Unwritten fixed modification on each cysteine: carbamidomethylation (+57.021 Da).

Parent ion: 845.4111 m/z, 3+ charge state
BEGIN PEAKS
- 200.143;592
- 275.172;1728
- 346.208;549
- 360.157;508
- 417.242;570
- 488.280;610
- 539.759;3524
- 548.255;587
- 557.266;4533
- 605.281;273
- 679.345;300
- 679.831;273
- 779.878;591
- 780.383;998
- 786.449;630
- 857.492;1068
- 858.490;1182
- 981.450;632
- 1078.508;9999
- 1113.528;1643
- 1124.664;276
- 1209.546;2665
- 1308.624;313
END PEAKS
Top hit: QDKPDAVLMDIVMPGMNGFQATR - 0.90
PTMs: none
Formula: C108H176N30O34S3
Theoretical neutral mass: 2533.2127 Da
Precursor mass error: -0.5 ppm
Bonds covered: 6 of 22
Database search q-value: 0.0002
From protein: Protein PilH (pilH, Q88D37)
Residues: 43-65
Observed mass: 2533.211 Da
Ions assigned: y10 at 1078.508, b10^2 at 557.266, y10^2 at 539.759, y11 at 1209.546, b10 at 1113.528, y9 at 981.450, b10-H2O^2 at 548.255, internal-LMD at 360.157, y12 at 1308.624, y6 at 679.345, y11^2 at 605.281

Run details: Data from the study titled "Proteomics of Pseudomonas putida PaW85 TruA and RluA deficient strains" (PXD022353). The sample under study is from Pseudomonas putida KT2440. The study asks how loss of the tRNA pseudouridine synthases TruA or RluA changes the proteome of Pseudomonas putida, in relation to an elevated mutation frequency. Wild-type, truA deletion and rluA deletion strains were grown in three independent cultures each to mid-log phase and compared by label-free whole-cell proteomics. Recorded for this sample: strain: PaW85 (KT2440 isogenic); material: whole cells; genotype: wild type; medium: M9 glucose + casamino acids; time: mid-log phase. Protease for the digest: trypsin. Instrument used: LTQ Orbitrap XL.